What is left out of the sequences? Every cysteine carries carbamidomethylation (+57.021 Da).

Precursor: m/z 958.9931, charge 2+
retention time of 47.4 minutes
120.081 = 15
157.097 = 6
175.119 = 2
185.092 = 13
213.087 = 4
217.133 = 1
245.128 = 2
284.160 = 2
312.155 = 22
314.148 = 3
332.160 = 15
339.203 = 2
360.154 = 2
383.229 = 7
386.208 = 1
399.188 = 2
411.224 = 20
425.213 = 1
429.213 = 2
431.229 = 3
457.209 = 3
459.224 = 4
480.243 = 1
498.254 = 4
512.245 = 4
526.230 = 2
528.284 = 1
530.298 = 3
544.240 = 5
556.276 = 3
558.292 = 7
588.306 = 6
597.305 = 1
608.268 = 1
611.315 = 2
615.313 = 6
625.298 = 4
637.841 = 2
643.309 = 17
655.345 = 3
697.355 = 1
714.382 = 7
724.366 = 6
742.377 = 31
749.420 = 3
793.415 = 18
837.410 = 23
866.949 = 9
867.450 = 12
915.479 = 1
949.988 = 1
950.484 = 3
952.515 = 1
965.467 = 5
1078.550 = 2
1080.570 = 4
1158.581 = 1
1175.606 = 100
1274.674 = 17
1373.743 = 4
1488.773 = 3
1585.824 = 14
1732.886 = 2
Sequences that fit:
  SPFPDVVPLQPEVSSYR (confidence 0.99)
Modifications: none
Molecular formula: C88H133N21O27
Calculated mass: 1915.9680 Da
Matched intensity: 92%
Bond coverage: 14 of 16
Residues the ladder does not order: P11-E12, S15-Y16
Fragment assignments:
- 120.08: imm(F)
- 157.10: a2
- 175.12: y1
- 185.09: b2
- 213.09: internal PD
- 217.13: internal PF-CO
- 245.13: internal PF
- 312.16: internal PDV
- 314.15: b3-H2O
- 332.16: b3
- 339.20: internal PLQ
- 360.15: internal FPD
- 411.22: internal PDVV
- 425.21: y3
- 429.21: b4
- 457.21: internal PFPD
- 459.22: internal FPDV
- 512.25: y4
- 526.23: b5-H2O
- 544.24: b5
- 556.28: internal PFPDV
- 588.31: y10^2
- 611.32: y5
- 615.31: a6
- 625.30: b6-H2O
- 637.84: y11^2
- 643.31: b6
- 655.35: internal PFPDVV
- 714.38: a7
- 724.37: b7-H2O
- 742.38: b7
- 793.42: y14^2
- 837.41: y7
- 866.95: y15^2
- 867.45: y15^2 iso1
- 915.48: y16^2
- 949.99: p-H2O^2
- 950.48: p-NH3^2
- 952.52: b9
- 965.47: y8
- 1078.55: y9
- 1080.57: b10
- 1158.58: y10-NH3
- 1175.61: y10
- 1274.67: y11
- 1373.74: y12
- 1488.77: y13
- 1585.82: y14
- 1732.89: y15

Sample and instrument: Sample conditions: run type: standard. Fragmentation: HCD. No biological sample was used; the peptides were synthesised.